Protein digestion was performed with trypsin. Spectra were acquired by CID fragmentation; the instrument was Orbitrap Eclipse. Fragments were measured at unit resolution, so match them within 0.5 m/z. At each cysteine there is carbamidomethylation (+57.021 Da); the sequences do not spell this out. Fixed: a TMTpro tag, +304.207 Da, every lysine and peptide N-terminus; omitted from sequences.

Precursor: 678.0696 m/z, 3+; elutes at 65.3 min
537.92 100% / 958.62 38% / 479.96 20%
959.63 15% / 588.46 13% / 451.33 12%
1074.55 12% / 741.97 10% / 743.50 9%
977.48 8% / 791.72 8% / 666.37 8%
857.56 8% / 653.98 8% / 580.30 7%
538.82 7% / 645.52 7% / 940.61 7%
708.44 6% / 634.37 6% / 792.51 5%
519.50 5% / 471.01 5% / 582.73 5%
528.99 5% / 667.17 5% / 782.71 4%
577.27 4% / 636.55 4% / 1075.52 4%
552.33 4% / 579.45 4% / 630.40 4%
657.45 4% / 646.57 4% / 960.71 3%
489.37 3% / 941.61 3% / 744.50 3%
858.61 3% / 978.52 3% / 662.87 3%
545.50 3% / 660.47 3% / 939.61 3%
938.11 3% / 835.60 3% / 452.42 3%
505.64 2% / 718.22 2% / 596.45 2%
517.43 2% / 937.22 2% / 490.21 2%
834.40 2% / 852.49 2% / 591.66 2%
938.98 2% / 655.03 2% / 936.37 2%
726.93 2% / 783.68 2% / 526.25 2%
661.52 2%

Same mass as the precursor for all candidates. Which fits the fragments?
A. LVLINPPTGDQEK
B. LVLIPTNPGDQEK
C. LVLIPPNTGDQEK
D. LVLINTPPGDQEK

Which one? D, LVLINTPPGDQEK. Matching b and y ions: 9 for A, 11 for B, 9 for C and 14 for D.

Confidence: firm, 99%
What each peak is:
451.33 y1
452.42 y1 isotope
479.96 b6^2
517.43 b2
537.92 y7^2
580.30 y2
588.46 y8^2
630.40 b3
708.44 y3
743.50 b4
744.50 b4 isotope
791.72 b12^2
857.56 b5
858.61 b5 isotope
940.61 b6-H2O
958.62 b6
959.63 b6 isotope
977.48 y6
978.52 y6 isotope
1074.55 y7
1075.52 y7 isotope